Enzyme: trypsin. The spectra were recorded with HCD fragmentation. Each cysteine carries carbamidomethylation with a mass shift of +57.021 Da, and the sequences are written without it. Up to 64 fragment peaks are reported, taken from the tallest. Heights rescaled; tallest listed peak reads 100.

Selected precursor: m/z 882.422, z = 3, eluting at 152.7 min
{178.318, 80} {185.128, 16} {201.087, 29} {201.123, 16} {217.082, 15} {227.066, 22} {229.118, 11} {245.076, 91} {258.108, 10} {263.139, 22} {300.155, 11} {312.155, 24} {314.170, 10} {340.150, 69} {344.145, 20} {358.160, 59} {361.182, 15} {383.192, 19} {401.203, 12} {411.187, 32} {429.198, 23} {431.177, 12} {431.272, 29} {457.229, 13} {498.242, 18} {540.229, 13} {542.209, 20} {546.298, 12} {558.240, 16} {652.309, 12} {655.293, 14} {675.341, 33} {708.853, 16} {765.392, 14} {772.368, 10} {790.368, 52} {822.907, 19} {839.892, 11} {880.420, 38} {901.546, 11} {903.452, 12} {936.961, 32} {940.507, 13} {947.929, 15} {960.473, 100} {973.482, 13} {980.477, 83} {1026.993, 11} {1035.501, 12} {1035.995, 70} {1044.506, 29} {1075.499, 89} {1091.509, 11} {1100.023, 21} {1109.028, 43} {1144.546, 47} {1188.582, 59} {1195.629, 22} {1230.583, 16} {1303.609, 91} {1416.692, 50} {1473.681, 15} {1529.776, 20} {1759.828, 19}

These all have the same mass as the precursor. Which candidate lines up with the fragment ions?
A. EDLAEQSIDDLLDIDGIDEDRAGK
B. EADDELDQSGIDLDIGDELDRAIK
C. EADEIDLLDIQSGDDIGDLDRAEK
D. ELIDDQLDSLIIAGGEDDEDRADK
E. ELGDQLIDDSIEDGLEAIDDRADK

EDLAEQSIDDLLDIDGIDEDRAGK, option A. Number of matched b and y ions: 26 for A, 1 for B, 6 for C, 0 for D and 2 for E.

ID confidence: secure
Peak identities:
  185.128 int. LA
  201.087 int. AE
  201.123 int. SI
  217.082 a2
  227.066 b2-H2O
  229.118 int. DL
  245.076 b2
  258.108 int. EQ
  300.155 int. DLA
  314.170 int. LAE
  340.150 b3-H2O
  344.145 int. IDD
  358.160 b3
  401.203 a4
  411.187 b4-H2O
  429.198 b4
  431.177 int. SIDD
  431.272 y4
  457.229 int. IDDL
  540.229 b5-H2O
  546.298 y5
  558.240 b5
  652.309 y12++
  675.341 y6
  708.853 y13++
  765.392 y14++
  790.368 y7
  822.907 y15++
  880.420 y16++
  903.452 y8
  936.961 y17++
  960.473 y9
  980.477 y18++
  1035.501 y19-H2O++
  1035.995 y19-NH3++
  1044.506 y19++
  1075.499 y10
  1100.023 y20-H2O++
  1109.028 y20++
  1144.546 y21++
  1188.582 y11
  1303.609 y12
  1416.692 y13
  1529.776 y14
  1759.828 y16